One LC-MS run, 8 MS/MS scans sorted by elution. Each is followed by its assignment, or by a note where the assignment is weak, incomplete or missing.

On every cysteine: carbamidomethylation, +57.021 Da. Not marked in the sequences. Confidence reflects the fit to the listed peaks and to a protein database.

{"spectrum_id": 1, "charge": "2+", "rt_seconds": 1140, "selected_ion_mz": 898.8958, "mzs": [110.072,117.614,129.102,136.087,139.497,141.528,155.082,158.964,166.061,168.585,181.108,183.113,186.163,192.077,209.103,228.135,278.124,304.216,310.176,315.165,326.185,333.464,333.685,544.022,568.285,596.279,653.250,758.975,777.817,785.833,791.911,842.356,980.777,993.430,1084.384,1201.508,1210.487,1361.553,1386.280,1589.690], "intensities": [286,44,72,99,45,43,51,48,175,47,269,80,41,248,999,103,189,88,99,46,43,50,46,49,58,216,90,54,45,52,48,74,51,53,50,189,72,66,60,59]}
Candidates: none found

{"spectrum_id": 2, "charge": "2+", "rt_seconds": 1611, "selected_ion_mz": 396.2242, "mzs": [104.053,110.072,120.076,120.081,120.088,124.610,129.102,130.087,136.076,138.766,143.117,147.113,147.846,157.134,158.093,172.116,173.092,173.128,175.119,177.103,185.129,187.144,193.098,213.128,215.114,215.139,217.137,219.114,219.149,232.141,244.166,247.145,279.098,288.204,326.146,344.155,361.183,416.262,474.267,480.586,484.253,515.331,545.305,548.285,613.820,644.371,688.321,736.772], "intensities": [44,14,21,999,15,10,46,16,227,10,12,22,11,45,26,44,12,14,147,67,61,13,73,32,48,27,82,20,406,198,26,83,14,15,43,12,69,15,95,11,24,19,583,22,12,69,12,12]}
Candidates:
#1 FVALEGR | high
Modifications: none; Formula: C36H58N10O10; Theoretical neutral mass: 790.4337 Da; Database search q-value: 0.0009; Species: Homo sapiens
Ions assigned: 120.081 imm(F), 157.134 internal AL-CO, 158.093 y1-NH3, 175.119 y1, 185.129 internal AL, 215.114 y2-NH3, 219.149 a2, 232.141 y2, 247.145 b2, 344.155 y3-NH3, 361.183 y3, 474.267 y4, 545.305 y5, 644.371 y6

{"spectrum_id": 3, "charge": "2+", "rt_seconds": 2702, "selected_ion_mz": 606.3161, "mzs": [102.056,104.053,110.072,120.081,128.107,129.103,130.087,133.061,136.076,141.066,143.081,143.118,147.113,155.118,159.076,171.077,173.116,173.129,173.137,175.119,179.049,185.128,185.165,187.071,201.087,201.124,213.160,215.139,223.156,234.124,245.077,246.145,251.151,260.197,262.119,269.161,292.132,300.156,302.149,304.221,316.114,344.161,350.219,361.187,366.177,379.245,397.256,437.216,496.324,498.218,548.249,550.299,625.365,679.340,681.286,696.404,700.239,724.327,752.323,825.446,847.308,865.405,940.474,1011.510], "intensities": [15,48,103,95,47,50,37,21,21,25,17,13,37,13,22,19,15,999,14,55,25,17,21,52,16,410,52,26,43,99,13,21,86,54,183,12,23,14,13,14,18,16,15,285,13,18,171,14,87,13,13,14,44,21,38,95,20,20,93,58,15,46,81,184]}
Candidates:
#1 SLADEAEVHLK | high
Modifications: none; Formula: C52H86N14O19; Theoretical neutral mass: 1210.6194 Da; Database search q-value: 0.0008; Species: Homo sapiens
Ions assigned: 102.056 imm(E), 110.072 imm(H), 129.103 y1-H2O, 130.087 y1-NH3, 147.113 y1, 159.076 internal AD-CO, 173.129 a2, 185.128 internal LA, 187.071 internal AD, 201.087 internal EA, 201.124 b2, 223.156 internal HL-CO, 245.077 internal DE, 251.151 internal HL, 260.197 y2, 300.156 internal LAD, 316.114 internal ADE, 350.219 internal VHL, 366.177 internal EVH, 379.245 y3-H2O, 397.256 y3, 437.216 internal AEVH, 496.324 y4, 498.218 b5-H2O, 625.365 y5, 696.404 y6, 825.446 y7, 940.474 y8, 1011.510 y9

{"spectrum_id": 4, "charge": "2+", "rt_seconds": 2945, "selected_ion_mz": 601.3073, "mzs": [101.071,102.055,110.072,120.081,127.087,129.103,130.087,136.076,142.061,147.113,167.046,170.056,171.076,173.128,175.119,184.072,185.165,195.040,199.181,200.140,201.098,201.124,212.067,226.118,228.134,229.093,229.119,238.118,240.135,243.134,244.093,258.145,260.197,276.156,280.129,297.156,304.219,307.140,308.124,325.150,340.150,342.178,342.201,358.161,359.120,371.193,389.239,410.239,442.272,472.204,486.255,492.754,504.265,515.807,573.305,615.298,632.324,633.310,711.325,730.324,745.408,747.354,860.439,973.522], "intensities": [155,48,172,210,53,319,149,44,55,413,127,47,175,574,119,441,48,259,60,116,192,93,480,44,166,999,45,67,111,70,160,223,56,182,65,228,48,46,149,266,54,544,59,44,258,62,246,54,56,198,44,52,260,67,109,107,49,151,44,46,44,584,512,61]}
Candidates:
#1 NNLLNEDLEK | high
Modifications: none; Formula: C50H84N14O20; Theoretical neutral mass: 1200.5986 Da; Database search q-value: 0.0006; Species: Homo sapiens
Ions assigned: 102.055 imm(E), 129.103 y1-H2O, 130.087 y1-NH3, 147.113 y1, 200.140 internal NL-CO, 201.098 a2, 201.124 internal DL-CO, 212.067 b2-NH3, 228.134 internal NL, 229.093 b2, 229.119 internal DL, 243.134 internal LE, 244.093 internal NE, 258.145 y2-H2O, 276.156 y2, 325.150 b3-NH3, 340.150 internal EDL-H2O, 342.178 b3, 358.161 internal EDL, 359.120 internal NED, 389.239 y3, 472.204 internal LNED, 486.255 y4-H2O, 504.265 y4, 615.298 y5-H2O, 633.310 y5, 730.324 y6-NH3, 747.354 y6, 860.439 y7, 973.522 y8

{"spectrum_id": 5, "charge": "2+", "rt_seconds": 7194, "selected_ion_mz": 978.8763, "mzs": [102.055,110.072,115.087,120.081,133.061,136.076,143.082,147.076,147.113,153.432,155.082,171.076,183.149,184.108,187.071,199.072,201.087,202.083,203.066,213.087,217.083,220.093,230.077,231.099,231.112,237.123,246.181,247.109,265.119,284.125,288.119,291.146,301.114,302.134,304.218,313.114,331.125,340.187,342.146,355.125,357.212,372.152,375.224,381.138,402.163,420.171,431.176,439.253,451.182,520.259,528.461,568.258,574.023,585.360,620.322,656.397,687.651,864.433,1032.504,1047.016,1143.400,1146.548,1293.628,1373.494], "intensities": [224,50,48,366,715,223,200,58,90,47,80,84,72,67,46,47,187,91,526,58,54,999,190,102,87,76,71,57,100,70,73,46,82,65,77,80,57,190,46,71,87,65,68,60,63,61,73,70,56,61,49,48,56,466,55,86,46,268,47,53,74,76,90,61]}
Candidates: none found

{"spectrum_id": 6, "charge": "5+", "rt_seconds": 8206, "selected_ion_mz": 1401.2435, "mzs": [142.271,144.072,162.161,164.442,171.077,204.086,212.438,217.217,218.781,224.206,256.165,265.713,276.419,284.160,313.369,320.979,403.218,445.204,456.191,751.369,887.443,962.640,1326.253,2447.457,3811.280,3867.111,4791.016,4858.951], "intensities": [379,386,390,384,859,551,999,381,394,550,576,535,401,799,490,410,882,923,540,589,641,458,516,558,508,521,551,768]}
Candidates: not identified

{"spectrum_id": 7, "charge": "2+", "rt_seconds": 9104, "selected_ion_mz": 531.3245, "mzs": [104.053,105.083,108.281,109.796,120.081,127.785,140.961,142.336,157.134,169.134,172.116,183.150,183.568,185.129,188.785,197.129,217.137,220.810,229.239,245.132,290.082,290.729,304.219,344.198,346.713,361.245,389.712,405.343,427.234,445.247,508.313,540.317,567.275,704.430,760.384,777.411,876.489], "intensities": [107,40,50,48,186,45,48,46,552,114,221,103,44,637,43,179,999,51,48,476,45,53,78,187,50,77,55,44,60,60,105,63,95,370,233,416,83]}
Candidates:
#1 MLLPVFTLK | medium
Ions assigned: 104.053 imm(M), 120.081 imm(F), 217.137 a2, 245.132 b2, 344.198 internal PVF, 361.245 y3, 445.247 internal PVFT, 508.313 y4, 704.430 y6

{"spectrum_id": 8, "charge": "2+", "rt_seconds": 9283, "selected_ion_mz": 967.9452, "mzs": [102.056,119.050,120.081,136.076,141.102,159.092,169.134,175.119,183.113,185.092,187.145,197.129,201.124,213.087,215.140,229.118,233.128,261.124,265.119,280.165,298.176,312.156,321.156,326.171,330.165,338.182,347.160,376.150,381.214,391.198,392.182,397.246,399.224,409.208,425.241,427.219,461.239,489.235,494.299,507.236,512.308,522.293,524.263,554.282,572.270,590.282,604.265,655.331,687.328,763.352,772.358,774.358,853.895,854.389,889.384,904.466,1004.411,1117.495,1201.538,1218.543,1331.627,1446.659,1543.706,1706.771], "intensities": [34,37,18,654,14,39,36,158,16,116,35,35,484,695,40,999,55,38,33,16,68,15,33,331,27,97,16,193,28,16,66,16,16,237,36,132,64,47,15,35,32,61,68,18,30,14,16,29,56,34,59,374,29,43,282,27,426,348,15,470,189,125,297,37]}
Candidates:
#1 VEYPDLTIDDSYWYR | high
Modifications: none; Formula: C90H123N19O29; Theoretical neutral mass: 1933.8734 Da; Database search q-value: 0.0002; Species: Homo sapiens
Ions assigned: 102.056 imm(E), 136.076 imm(Y), 159.092 imm(W), 175.119 y1, 185.092 internal PD-CO, 187.145 internal LT-CO, 197.129 internal LT-H2O, 201.124 a2, 213.087 internal PD, 215.140 internal LT, 229.118 b2, 233.128 internal YP-CO, 261.124 internal YP, 312.156 internal DLT-H2O, 321.156 y2-NH3, 326.171 internal PDL, 330.165 internal DLT, 338.182 y2, 376.150 internal YPD, 392.182 b3, 427.219 internal PDLT, 461.239 a4, 489.235 b4, 507.236 y3-NH3, 524.263 y3, 604.265 b5, 655.331 internal PDLTID, 687.328 y4, 763.352 y12-H2O++, 772.358 y12++, 774.358 y5, 853.895 y13++, 854.389 y13++ M+1, 889.384 y6, 1004.411 y7, 1117.495 y8, 1218.543 y9, 1331.627 y10, 1446.659 y11, 1543.706 y12, 1706.771 y13

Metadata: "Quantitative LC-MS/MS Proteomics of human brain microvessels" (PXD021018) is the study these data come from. Organism of origin: Homo sapiens. The sample: material: brain microvessels; extract: tryptic peptides (FASP). enzyme=trypsin. Acquisition details: instrument Q Exactive HF, fragmentation HCD.